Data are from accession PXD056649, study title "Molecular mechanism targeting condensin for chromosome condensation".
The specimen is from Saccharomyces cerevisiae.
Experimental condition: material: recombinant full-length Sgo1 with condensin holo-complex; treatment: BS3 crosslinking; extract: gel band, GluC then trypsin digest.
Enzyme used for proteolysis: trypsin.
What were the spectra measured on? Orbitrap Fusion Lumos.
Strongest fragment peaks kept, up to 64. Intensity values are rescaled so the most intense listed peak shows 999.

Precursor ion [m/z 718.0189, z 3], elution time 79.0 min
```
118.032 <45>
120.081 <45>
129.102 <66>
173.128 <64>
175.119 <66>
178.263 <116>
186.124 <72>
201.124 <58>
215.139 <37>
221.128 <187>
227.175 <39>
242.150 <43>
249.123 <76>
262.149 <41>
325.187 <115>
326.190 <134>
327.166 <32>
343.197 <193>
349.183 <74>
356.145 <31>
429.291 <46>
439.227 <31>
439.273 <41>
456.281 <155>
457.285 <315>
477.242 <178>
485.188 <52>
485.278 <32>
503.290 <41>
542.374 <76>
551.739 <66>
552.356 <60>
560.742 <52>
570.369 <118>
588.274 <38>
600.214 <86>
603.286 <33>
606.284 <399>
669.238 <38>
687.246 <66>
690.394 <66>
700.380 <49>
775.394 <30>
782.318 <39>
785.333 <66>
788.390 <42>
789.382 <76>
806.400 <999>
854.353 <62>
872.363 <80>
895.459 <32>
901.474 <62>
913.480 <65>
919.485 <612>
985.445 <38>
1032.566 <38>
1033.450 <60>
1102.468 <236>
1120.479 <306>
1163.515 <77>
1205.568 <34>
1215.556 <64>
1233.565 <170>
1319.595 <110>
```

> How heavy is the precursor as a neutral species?
By the relation M = (m/z − 1.00728) × 3, M is 2151.035 Da.

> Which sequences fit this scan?
* TFGKPEEEDSILSLEQSSR [0.99]

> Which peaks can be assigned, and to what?
y7 at 806.400 | y8 at 919.485 | y5 at 606.284 | b10 at 1120.479 | b10-H2O at 1102.468 | a2 at 221.128 | y4 at 477.242 | b11 at 1233.565 | int PEEED at 600.214 | b2 at 249.123 | b7 at 789.382 | y3 at 349.183 | int GK at 186.124 | b10-H2O++ at 551.739 | int PEEEDS at 687.246 | y1 at 175.119 | b11-H2O at 1215.556 | int SI-CO at 173.128 | y8-H2O at 901.474 | b9 at 1033.450 | int SI at 201.124 | b10++ at 560.742 | int PEEE at 485.188 | Imm-F at 120.081 | y7-H2O at 788.390 | y2 at 262.149 | int IL at 227.175 | y9 at 1032.566 | y5-H2O at 588.274 | a11 at 1205.568 | int PEE at 356.145